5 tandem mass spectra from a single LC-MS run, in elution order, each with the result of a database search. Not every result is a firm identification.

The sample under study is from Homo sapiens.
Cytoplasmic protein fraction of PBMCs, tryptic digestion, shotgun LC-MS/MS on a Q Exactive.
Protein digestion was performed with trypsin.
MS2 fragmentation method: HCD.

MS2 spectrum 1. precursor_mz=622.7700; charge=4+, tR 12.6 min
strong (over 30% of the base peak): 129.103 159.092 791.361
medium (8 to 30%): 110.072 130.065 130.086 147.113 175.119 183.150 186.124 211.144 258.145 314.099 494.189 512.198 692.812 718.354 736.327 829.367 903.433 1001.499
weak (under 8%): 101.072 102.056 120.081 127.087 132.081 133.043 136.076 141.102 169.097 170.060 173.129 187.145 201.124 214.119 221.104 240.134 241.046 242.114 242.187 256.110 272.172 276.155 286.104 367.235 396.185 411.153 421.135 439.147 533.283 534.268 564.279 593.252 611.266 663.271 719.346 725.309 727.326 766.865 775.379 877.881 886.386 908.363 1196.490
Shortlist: {"(ac)-M(ox)DDPTVNWSNERYEEC(cam)KEK": "good, 90%"}
Bond coverage: 7 of 18 | Taxon: Homo sapiens
Assigned peaks:
y_1 147.113
y_2 276.155
y_4 564.279
y_10^2 692.812
y_11^2 736.327
y_12^2 829.367
y_13^2 886.386
y_1-18 129.103
y_1-17 130.086
y_2-18 258.145
y_2-17^2 130.065
y_11-18^2 727.326
y_13-17^2 877.881
E immonium 102.056
C(cam) immonium 133.043
Y immonium 136.076
W immonium 159.092

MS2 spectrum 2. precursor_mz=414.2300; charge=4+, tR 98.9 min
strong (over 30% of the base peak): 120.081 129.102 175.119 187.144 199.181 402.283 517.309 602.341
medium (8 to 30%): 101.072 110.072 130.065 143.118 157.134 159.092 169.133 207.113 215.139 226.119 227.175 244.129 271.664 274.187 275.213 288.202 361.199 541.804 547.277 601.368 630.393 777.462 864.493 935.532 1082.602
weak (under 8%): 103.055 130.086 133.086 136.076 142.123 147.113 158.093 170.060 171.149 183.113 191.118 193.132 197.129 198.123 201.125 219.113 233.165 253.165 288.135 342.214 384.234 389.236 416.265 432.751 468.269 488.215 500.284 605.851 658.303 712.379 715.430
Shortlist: {"TLN(deam)NKFASFIDKVR": "tentative, 50%", "TLNN(deam)KFASFIDKVR": "tentative, 50%"}
Assigned peaks, taking the likeliest candidate:
y_1 175.119
y_2 274.187
y_3 402.283
y_4 517.309
y_5 630.393
y_6 777.462
y_6^2 389.236
y_7 864.493
y_7^2 432.751
y_8 935.532
y_8^2 468.269
y_9 1082.602
y_9^2 541.804
y_10^2 605.851
b_2 215.139
y_1-17 158.093
y_3-17^2 193.132
y_4-17 500.284
b_2-18 197.129
a_2 187.144
FA-28 internal 191.118
FA internal 219.113
DK internal 244.129
F immonium 120.081

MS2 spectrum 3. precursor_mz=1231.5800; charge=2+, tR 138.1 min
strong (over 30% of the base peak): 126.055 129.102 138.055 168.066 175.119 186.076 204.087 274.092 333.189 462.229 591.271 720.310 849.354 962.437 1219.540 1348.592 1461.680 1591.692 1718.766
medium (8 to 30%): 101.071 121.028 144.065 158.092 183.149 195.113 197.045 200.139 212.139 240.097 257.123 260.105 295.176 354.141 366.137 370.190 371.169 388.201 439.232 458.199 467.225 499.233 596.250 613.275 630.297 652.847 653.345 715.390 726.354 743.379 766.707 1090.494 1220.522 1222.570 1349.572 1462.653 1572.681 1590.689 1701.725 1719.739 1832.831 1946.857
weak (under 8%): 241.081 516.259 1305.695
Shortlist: {"KMQQNIQELEEQLEEEESAR with an M+1 precursor": "good, 90%"}
Bond coverage: 16 of 19 | Taxon: Homo sapiens
Assigned peaks:
y_1 175.119
y_3 333.189
y_4 462.229
y_5 591.271
y_6 720.310
y_7 849.354
y_8 962.437
y_9 1090.494
y_10 1219.540
y_11 1348.592
y_12 1461.680
y_13 1590.689
y_14 1718.766
b_3 388.201
b_4 516.259
b_5 630.297
b_6 743.379
y_1-17 158.092
y_13-18 1572.681
y_14-17 1701.725
b_3-18 370.190
b_3-17 371.169
b_4-17 499.233
b_5-17 613.275
b_6-17 726.354
a_6 715.390
precursor-17^2 1222.570
QQ internal 257.123
MQ internal 260.105
Q immonium 101.071
y_13+i 1591.692

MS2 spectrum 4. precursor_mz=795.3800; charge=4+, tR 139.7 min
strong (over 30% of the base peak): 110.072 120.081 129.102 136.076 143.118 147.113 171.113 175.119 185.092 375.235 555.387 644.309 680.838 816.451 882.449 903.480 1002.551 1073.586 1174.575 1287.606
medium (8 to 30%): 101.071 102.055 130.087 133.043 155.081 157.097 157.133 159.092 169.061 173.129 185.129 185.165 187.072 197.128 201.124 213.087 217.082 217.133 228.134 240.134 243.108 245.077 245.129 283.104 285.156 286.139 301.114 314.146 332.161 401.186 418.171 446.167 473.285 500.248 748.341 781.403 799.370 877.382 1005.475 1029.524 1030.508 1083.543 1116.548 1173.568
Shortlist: {"AVTDSINQLITM(ox)C(cam)TQQAPGQKEC(cam)DNALR": "good, 90%"}
Bond coverage: 7 of 27 | Taxon: Homo sapiens
Assigned peaks:
y_1 175.119
y_4 473.285
y_6 748.341
y_7 877.382
y_8 1005.475
y_11 1287.606
y_11^2 644.309
b_2 171.113
y_14-17^2 799.370
a_2 143.118
DNA internal 301.114
Q immonium 101.071
E immonium 102.055
C(cam) immonium 133.043

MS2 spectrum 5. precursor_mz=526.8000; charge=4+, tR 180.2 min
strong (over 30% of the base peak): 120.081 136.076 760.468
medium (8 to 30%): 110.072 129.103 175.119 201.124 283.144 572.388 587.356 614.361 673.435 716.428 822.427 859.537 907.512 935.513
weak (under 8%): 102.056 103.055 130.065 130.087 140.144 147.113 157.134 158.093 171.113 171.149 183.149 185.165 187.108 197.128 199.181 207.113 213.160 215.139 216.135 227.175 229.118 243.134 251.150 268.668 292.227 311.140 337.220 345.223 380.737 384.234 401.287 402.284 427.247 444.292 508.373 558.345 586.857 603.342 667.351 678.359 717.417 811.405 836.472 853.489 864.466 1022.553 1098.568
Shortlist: {"FYAFGRVFSGLVSTGLKVR": "good, 90%"}
Bond coverage: 7 of 18 | Taxon: Homo sapiens
Assigned peaks:
y_1 175.119
y_3 402.284
y_5 572.388
y_6 673.435
y_6^2 337.220
y_7 760.468
y_7^2 380.737
y_8 859.537
b_2 311.140
y_1-17 158.093
y_16-17^2 853.489
a_2 283.144
GL internal 171.113
LV-28 internal 185.165
VS internal 187.108
LV internal 213.160
F immonium 120.081
Y immonium 136.076